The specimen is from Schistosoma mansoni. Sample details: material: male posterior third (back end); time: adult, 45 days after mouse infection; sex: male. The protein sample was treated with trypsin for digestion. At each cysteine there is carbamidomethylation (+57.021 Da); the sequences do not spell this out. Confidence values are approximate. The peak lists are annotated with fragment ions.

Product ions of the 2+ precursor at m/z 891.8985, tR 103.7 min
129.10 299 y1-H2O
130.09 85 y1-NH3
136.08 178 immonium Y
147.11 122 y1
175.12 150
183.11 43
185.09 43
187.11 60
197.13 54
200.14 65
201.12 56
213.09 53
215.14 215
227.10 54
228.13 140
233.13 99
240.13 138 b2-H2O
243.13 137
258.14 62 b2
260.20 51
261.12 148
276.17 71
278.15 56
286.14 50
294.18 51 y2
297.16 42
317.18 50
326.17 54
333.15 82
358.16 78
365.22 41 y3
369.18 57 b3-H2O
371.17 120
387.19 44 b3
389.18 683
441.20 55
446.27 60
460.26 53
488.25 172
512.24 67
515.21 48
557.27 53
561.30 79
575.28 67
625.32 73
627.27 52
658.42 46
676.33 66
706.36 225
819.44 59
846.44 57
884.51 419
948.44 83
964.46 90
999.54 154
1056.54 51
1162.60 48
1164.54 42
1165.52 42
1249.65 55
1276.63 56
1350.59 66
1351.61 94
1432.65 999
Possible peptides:
#1 EKETGTYADYMEAFK | strong, 90%
Modified residues: none
Molecular formula: C79H115N17O28S
Calculated monoisotopic mass: 1781.7818 Da
Mass error: +0.4 ppm
Share of listed intensity explained: 15%
Cleavages seen: 5 of 14
Observed mass: 1781.782 Da
Order taken from the database: E1-K2, T4-E12